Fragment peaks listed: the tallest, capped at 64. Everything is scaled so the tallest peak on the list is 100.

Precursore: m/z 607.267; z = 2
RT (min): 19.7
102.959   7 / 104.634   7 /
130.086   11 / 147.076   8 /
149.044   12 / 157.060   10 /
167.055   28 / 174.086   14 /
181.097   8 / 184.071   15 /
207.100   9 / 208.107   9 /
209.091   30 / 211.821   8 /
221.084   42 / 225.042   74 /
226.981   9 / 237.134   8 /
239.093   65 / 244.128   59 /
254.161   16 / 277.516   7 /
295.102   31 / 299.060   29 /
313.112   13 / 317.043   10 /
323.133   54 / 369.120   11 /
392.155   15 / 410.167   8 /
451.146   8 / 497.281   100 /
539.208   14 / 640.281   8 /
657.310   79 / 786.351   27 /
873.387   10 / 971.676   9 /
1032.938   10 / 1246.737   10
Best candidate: EPNSEC(+57.02)PRPQ, 99%
Matched intensity: 46%
Cleavages seen: 6 of 9
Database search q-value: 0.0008
Organism: Brugia malayi
Precursor neutral mass: 1212.519 Da
Specificity: one end was not made by the enzyme
Fragment assignments:
- 147.076: y1
- 209.091: b2-H2O
- 244.128: y2
- 254.161: internal-PR
- 323.133: b3-H2O
- 410.167: b4-H2O
- 497.281: y4
- 539.208: b5-H2O
- 640.281: y5-NH3
- 657.310: y5
- 786.351: y6
- 873.387: y7

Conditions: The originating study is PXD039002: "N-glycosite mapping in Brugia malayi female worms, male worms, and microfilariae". The sample was taken from Brugia malayi. Experimental condition: material: whole worms; time: adult female; treatment: PNGase F deglycosylation in 18O water; extract: total tryptic peptides (no enrichment). For digestion, trypsin was used. Instrument = Q Exactive; fragmentation = HCD.